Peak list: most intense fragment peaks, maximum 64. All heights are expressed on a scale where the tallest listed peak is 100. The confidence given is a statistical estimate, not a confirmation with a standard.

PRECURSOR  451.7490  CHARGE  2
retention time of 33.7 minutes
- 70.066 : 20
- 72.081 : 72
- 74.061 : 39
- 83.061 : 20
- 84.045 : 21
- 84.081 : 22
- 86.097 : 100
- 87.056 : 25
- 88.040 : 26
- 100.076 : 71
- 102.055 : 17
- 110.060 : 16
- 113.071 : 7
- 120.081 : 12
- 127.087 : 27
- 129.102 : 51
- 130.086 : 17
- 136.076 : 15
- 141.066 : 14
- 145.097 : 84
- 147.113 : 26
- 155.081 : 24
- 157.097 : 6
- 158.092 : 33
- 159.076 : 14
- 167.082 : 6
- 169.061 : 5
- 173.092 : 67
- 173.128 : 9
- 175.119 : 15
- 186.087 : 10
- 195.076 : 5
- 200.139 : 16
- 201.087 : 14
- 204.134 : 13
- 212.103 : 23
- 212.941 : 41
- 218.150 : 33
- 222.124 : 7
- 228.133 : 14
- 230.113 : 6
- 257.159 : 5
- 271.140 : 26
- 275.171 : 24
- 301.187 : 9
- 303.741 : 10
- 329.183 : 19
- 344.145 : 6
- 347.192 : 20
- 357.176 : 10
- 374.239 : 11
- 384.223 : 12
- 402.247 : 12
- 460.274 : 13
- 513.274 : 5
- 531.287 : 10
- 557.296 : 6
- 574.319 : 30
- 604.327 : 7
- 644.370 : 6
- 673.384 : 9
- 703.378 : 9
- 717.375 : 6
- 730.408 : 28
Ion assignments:
147.113	y1+ +K
218.150	y2+ +A
347.192	y3+ +E
460.274	y4+ +I
574.319	y5+ +N
673.384	y6+ +V
730.408	y7+ +G
173.092	b2+ +AT
230.113	b3+ +G
329.183	b4+ +V
129.102	y1-H2O+
130.086	y1-NH3+
200.139	y2-H2O+
557.296	y5-NH3+
155.081	b2-H2O+
212.103	b3-H2O+
145.097	a2+
301.187	a4+
141.066	internal TG-H2O
157.097	internal GV
159.076	internal TG
201.087	internal EA
228.133	internal NI
271.140	internal GVN
357.176	internal NIE
384.223	internal GVNI
72.081	immonium V
74.061	immonium T
84.045	immonium E-H2O
84.081	immonium K-NH3
86.097	immonium L/I
87.056	immonium N
102.055	immonium E
Candidates:
1. ATGVNIEAK (very strong)
Elemental formula: C38H67N11O14
Mass error: -3.8 ppm
Intensity explained: 65%
Protein: UDP-glucose 4-epimerase (FTRO_0070890, A0A3F3H110)
Organism: Fructobacillus tropaeoli
Observed mass: 901.483 Da
Peptide ends: one end was not made by the enzyme

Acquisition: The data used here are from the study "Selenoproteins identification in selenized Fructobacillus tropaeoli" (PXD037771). The analysed material came from Fructobacillus tropaeoli. The sample: strain: CRL 2034; material: cell-free extract; medium: MRSf; time: 24 h growth; extract: size-exclusion chromatography selenium peak fraction, trypsin digest. Enzymatic digestion was performed using trypsin. Instrument = Q Exactive HF; fragmentation = HCD.